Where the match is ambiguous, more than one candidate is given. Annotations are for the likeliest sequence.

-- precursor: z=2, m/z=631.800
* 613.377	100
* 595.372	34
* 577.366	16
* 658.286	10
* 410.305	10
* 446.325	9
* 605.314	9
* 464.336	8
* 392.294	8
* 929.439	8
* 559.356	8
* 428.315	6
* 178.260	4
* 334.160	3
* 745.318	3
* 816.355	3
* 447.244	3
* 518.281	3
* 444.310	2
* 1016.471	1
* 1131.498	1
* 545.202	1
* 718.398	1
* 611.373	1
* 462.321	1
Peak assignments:
334.160 y3
447.244 y4
518.281 y5
605.314 y6
718.398 y7
545.202 b5
658.286 b6
745.318 b7
816.355 b8
929.439 b9
1016.471 b10
1131.498 b11
Possible sequences: {"DM(+15.99)PNALSALSDL": "near certain"}
Share of listed intensity explained: 18%
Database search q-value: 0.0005
Observed mass: 1261.585 Da
Stretches of unproven order: D1-A5

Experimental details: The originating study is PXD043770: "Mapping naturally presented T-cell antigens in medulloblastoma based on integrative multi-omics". The specimen is from Homo sapiens. Sample conditions: material: brain tumor tissue; clinical group: medulloblastoma; extract: HLA class I immunoprecipitation (W6/32). The spectra come from peptides that were not subjected to protease digestion. MS2 spectra: CID, acquired on Orbitrap Fusion Lumos.